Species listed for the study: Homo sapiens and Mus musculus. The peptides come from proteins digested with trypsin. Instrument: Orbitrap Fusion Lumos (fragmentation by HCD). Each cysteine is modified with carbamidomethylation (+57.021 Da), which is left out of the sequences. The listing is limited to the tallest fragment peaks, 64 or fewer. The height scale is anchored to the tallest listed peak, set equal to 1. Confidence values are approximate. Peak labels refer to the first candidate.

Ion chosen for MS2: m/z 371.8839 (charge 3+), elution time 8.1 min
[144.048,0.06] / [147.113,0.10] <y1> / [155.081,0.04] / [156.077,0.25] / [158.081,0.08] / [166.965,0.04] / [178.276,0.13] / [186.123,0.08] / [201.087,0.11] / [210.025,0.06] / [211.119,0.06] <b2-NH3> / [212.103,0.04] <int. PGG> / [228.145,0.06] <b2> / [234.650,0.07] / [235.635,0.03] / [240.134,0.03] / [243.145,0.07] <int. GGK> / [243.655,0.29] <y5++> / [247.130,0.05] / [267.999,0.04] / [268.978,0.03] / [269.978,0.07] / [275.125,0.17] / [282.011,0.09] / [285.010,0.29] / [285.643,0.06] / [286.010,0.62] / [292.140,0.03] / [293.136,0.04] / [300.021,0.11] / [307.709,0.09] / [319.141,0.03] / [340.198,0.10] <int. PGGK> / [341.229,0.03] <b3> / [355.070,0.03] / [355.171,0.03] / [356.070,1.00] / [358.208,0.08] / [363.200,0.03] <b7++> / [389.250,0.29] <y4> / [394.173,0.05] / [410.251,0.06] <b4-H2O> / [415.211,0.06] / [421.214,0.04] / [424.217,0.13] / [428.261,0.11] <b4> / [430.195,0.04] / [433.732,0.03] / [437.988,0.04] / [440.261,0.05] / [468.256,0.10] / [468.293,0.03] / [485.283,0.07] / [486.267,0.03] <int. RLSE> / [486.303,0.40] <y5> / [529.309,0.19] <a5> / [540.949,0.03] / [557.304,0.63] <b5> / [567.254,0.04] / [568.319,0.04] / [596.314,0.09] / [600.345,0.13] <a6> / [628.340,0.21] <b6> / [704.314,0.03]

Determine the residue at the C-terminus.
Lysine (K).

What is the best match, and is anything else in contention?
ARLSEAPGGKK (confidence 99%)

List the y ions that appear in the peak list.
y1, y4 and y5.